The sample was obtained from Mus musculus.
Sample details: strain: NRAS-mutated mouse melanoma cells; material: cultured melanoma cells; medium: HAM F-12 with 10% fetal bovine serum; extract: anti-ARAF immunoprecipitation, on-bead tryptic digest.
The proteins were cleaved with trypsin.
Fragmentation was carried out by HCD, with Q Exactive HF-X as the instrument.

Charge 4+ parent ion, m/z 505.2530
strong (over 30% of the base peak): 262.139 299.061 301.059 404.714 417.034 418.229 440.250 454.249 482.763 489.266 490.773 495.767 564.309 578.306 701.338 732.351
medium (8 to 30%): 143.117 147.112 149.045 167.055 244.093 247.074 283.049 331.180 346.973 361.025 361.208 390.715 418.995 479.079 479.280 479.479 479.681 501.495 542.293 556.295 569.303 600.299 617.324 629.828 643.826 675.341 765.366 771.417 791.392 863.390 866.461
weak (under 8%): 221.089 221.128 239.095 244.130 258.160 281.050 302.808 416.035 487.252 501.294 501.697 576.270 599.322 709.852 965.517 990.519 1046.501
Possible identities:
1. RSRGFGFVTFMDQAGVDK, 0.99
PTMs: none; Chemical formula: C89H136N26O26S; Calculated monoisotopic mass: 2016.9840 Da; Precursor error: -0.5 ppm; Share of listed intensity explained: 49%; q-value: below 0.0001; Protein match: RNA-binding protein Musashi homolog 1 (Msi1, Q61474); Location: 59-76; Organism: Mus musculus
Peak identities:
mz,ion
578.306,b10^2
495.767,b9-H2O^2
732.351,y7
418.229,y4
489.266,y5
701.338,b12^2
262.139,y2
454.249,b8^2
404.714,b7^2
600.299,y6-NH3
643.826,b11^2
863.390,y8
147.112,y1
617.324,y6
569.303,b10-H2O^2
244.093,int. DQ
791.392,b7-NH3
247.074,int. MD
765.366,b13^2
361.208,y3
331.180,b6^2
244.130,y2-H2O
990.519,b9-H2O